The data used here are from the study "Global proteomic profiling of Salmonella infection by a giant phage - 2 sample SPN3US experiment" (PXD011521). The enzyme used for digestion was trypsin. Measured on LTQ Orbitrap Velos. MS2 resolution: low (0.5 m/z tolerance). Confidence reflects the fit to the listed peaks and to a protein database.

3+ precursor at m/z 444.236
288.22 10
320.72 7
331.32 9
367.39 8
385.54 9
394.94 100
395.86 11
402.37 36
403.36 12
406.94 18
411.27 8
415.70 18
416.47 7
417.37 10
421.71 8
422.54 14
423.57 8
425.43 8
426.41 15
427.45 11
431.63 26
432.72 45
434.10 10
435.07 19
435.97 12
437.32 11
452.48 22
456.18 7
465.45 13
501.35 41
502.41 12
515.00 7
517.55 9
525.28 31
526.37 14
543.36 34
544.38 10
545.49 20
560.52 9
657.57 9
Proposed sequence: QLGEDPW[Trp->Kynurenin]VAIAK
P(correct): 0.90
Calculated monoisotopic mass: 1329.6929 Da; Share of listed intensity explained: 56%; Bond coverage: 7 of 11; Order taken from the database: Q1-L2, G3-E4, I10-K12
Explained peaks: 331.32 (y3 +IAK); 402.37 (y4 +A); 501.35 (y5 +V); 394.94 (y7++ +PW[Trp->Kynurenin]); 452.48 (y8++ +D); 545.49 (y10++ +GE); 543.36 (b5); 320.72 (b6++ +P); 415.70 (b7++ +W[Trp->Kynurenin]); 465.45 (b8++ +V); 411.27 (b4-NH3); 525.28 (b5-H2O); 403.36 (y4 iso1); 502.41 (y5 iso1); 526.37 (b5-H2O iso1); 544.38 (b5 iso1)